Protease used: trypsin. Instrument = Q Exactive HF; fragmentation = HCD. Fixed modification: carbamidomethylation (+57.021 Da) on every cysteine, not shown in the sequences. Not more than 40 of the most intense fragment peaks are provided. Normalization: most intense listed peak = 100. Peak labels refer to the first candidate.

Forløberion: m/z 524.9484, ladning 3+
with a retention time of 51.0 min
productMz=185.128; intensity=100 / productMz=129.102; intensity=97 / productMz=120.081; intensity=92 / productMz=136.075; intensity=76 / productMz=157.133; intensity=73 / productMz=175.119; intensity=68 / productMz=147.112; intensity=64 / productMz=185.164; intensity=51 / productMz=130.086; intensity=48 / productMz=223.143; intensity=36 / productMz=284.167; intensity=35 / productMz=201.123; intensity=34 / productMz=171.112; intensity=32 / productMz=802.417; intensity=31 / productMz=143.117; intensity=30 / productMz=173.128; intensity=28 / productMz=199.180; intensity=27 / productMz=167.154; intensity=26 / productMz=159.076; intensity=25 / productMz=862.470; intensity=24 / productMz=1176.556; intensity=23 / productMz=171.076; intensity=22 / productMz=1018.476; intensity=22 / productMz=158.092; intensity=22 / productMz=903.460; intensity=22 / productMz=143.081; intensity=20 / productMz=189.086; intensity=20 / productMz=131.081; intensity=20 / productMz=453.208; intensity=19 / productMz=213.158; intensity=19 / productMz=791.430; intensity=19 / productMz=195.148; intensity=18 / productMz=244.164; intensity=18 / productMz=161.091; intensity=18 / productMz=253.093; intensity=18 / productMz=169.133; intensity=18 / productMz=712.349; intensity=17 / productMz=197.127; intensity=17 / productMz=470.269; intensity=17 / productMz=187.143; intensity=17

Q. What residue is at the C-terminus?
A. That is lysine (K).

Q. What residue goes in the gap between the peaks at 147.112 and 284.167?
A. Gap of 137.055 observed, consistent with residue mass 137.059 for histidine (H).

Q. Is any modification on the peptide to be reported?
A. Negative.

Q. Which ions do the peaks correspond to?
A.
m/z 120.08: F immonium
m/z 129.10: y1-18
m/z 130.09: y1-17
m/z 147.11: y1
m/z 157.13: a2
m/z 185.13: b2
m/z 284.17: y2
m/z 470.27: y4
m/z 802.42: y7
m/z 903.46: y8
m/z 1018.48: y9
m/z 1176.56: y11

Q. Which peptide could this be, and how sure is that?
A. LAVLSADTGFQSVHK, probability 0.99

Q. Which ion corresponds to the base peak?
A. The peak at m/z 185.128 is assigned to b2, which represents the first 2 residues (LA), charge 1+.

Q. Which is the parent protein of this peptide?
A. Zinc finger, MYM-type 6 (Zmym6, Q8BS54), residues 1159 to 1173; it is shared, with other genes numbering 2.